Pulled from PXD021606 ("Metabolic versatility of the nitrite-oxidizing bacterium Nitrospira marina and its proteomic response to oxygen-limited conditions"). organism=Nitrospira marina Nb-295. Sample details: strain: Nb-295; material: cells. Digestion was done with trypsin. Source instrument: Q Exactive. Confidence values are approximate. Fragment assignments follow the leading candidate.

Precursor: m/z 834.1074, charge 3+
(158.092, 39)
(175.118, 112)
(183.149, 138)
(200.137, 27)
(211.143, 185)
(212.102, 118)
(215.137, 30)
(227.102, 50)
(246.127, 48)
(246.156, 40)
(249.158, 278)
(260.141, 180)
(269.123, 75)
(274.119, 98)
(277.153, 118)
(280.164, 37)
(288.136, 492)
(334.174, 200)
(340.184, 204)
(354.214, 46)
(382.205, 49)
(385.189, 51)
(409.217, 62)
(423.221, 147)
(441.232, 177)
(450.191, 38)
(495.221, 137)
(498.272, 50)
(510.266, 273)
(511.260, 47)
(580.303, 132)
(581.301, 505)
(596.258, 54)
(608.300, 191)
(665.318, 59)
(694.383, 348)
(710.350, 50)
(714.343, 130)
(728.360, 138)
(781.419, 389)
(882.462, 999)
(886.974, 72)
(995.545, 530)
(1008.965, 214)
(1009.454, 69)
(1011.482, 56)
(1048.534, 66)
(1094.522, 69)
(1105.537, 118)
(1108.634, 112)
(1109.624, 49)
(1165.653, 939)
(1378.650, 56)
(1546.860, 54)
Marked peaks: [(175.118, "y(1)"), (246.156, "y(2)"), (409.217, "y(3)"), (510.266, "y(4)"), (581.301, "y(5)"), (694.383, "y(6)"), (781.419, "y(7)"), (882.462, "y(8)"), (995.545, "y(9)"), (1108.634, "y(10)"), (1165.653, "y(11)"), (1546.860, "y(15)"), (886.974, "y(17)^2+"), (288.136, "b(2)"), (385.189, "b(3)"), (498.272, "b(4)"), (728.360, "b(6)"), (1011.482, "b(9)"), (158.092, "y(1)-NH3"), (382.205, "y(7)-H2O^2+"), (710.350, "b(6)-H2O"), (260.141, "a(2)"), (183.149, "internal PI-CO"), (211.143, "internal PI"), (212.102, "internal PN"), (215.137, "internal IT"), (227.102, "internal PE"), (269.123, "internal GPN"), (340.184, "internal PIE"), (441.232, "internal PIET"), (495.221, "internal PEGPN"), (608.300, "internal PEGPNI")]
Peptide matches:
  IC[Propionamide]PIETPEGPNIGLITSLATYAR (confidence 75%)
Neutral mass: 2499.300 Da